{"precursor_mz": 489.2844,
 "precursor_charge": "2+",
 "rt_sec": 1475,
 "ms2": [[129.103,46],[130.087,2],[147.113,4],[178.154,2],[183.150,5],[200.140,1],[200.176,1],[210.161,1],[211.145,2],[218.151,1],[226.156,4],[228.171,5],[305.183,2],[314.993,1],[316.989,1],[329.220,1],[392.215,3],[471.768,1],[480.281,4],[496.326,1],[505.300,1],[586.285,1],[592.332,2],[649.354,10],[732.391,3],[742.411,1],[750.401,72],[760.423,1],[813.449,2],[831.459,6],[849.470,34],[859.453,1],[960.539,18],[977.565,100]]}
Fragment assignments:
147.113,y1 +K
218.151,y2 +A
305.183,y3 +S
392.215,y4 +S
505.300,y5 +L
592.332,y6 +S
649.354,y7 +G
750.401,y8 +T
849.470,y9 +V
228.171,b2 +KV
329.220,b3 +T
760.423,b8
831.459,b9 +A
129.103,y1-H2O
130.087,y1-NH3
200.140,y2-H2O
732.391,y8-H2O
210.161,b2-H2O
211.145,b2-NH3
742.411,b8-H2O
813.449,b9-H2O
200.176,a2
480.281,precursor-H2O^2+
977.565,precursor
Candidate: KVTGSLSSAK [0.99]
PTMs: none
Formula: C41H76N12O15
Error: -1.1 ppm
Share of listed intensity explained: 89%
Bond coverage: 9 of 9
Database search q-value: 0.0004

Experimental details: Organism(s): Homo sapiens. The sample: strain: ECN90 beta-cell line; material: pancreatic beta cells; treatment: interferon-alpha; fraction: even HPLC fractions pool. No enzymatic digestion preceded the measurement of these peptides. Analysis was carried out on Q Exactive HF.